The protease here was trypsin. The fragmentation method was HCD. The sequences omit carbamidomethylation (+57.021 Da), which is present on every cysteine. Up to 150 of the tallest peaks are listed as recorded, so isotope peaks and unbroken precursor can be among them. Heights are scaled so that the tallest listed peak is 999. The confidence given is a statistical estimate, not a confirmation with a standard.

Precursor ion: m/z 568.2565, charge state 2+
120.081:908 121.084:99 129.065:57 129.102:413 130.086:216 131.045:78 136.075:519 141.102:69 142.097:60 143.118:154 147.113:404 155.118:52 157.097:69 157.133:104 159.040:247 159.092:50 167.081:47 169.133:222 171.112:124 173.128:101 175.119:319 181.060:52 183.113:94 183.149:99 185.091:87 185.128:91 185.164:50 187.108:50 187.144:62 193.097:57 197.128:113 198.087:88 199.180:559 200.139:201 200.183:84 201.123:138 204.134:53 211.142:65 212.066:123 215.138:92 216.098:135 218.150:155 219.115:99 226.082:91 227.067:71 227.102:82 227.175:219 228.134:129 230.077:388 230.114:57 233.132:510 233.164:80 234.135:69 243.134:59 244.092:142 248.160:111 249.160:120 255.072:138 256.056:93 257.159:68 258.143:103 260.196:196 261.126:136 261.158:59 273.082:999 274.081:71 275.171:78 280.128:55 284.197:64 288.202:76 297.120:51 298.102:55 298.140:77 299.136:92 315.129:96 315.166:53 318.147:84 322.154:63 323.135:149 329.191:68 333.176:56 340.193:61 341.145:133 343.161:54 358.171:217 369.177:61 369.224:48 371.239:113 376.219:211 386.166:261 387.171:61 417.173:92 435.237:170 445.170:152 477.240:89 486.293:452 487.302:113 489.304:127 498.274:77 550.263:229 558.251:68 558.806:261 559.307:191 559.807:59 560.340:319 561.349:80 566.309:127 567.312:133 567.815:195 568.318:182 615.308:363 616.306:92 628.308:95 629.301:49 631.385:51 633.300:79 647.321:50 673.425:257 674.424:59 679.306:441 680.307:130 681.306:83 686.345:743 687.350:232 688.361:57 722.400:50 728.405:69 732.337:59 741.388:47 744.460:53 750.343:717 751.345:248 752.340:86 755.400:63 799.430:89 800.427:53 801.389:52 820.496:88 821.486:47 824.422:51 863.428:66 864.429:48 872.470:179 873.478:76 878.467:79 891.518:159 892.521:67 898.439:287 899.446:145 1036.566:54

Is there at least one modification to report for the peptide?
Yes, specifically carbamylation on the N-terminus and oxidation on M8.

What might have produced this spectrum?
(+43.01)-DNLAEDIM(+15.99)R [85%]

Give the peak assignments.
131.045  a(1)
159.040  b(1)
175.119  y(1)
255.072  b(2)-18
256.056  b(2)-17
273.082  b(2)
322.154  y(2)
358.171  a(3)
371.239  y(3)-64
386.166  b(3)
387.171  b(3) isotope
435.237  y(3)
550.263  y(4)
615.308  y(5)-64
616.306  y(5)-64 isotope
679.306  y(5)
680.307  y(5) isotope
681.306  y(5) 2nd isotope
686.345  y(6)-64
687.350  y(6)-64 isotope
732.337  y(6)-18
750.343  y(6)
751.345  y(6) isotope
799.430  y(7)-64
800.427  y(7)-64 isotope
863.428  y(7)
864.429  y(7) isotope

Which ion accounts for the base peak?
The ion at m/z 273.082 is b(2), corresponding to the first 2 residues (DN), charge 1+.

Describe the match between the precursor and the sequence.
Theoretical m/z 568.2560; mass error +0.8 ppm.

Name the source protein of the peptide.
Vimentin (VIM, P08670), residues 176 to 184.

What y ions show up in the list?
y1, y2, y3, y4, y5, y6 and y7.